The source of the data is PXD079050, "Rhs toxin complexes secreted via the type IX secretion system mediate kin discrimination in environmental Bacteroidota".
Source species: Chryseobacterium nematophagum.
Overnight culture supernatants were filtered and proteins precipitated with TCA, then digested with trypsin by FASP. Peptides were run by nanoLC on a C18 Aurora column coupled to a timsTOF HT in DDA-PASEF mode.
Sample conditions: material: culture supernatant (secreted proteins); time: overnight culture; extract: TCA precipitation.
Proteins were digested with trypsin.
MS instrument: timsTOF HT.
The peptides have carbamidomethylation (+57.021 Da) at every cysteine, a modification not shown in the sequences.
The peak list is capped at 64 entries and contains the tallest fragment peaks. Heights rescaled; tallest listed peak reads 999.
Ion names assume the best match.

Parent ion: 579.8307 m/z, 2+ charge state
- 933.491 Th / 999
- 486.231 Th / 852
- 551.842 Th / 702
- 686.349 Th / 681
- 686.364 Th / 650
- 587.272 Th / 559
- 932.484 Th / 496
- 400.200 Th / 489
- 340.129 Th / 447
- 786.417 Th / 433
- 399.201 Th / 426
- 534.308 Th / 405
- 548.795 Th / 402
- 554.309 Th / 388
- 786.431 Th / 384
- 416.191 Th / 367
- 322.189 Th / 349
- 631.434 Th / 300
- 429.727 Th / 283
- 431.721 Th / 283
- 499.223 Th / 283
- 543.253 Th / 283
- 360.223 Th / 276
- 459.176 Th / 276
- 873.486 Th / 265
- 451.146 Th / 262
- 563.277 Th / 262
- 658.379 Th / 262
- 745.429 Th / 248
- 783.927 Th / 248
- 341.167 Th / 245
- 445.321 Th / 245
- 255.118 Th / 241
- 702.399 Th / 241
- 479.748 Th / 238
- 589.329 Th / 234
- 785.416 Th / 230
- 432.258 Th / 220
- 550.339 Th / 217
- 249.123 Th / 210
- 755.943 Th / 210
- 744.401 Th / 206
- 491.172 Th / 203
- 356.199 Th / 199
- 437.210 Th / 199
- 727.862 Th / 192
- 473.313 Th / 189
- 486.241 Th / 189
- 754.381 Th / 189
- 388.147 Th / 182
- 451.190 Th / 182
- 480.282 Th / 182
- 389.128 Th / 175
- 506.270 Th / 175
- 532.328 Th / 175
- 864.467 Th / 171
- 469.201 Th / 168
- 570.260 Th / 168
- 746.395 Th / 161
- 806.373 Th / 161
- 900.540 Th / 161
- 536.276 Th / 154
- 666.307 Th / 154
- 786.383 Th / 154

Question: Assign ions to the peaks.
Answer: 399.201 is y3+ +HDK, 486.231 is y4+ +S, 686.349 is y6+ +VT, 785.416 is y7+ +V, 932.484 is y8+ +F, 473.313 is b4+, 469.201 is y4-NH3+, 445.321 is a4+

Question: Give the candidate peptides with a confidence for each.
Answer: ILFVVTSHDK
Estimated confidence: almost certain